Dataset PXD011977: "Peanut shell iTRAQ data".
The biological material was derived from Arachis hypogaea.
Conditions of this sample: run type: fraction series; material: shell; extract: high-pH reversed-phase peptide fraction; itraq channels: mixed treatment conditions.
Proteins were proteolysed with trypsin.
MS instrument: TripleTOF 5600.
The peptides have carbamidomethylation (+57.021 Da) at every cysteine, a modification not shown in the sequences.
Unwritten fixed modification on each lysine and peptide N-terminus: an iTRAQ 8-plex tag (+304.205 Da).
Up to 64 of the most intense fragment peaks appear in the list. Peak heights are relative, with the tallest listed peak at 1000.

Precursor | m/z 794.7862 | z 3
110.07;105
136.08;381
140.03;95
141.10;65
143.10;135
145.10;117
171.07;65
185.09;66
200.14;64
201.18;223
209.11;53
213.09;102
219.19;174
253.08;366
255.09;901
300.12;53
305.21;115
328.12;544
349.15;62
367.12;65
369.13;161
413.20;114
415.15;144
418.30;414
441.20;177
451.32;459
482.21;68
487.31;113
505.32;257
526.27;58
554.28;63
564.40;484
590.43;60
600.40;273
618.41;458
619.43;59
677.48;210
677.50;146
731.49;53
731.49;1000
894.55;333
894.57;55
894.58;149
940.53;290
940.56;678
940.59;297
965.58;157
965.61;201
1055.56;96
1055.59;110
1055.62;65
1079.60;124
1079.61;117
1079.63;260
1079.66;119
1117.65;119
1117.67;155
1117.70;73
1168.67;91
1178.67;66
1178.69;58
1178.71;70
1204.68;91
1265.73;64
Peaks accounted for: y1 +K (451.32); y2 +L (564.40); y3 +L (677.48); y7 (1117.67); y8 +S (1204.68); b1 +I (418.30); b2 +S (505.32); b3 +L (618.41); b4 +L (731.49); b5 +Y (894.57); b6 +A (965.61); b7 +N (1079.63); b8 +V (1178.71); b9 +S (1265.73); b2-H2O (487.31); b3-H2O (600.40); a3 (590.43); internal-SP (185.09); internal-PD (213.09); internal-SPD (300.12); internal-PDD (328.12); internal-YAN (349.15); internal-SPDD (415.15); internal-PDDI (441.20); internal-PDDIL (554.28); imm(Y) (136.08); whole tag (305.21)
Top hit: ISLLYANVSPDDILLK, probability 99%
Mods: only the fixed ones
Chemical formula: C96[13C]14H184N24[15N]2O31
Matched intensity: 51%
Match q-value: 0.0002
Protein: NADH-cytochrome b5 reductase (Ahy_B10g100658, A0A444WXE2)
Residues: 227-242
Protein's organism: Arachis hypogaea
Observed mass: 2381.337 Da
Residues whose order the peaks leave open: P10-I13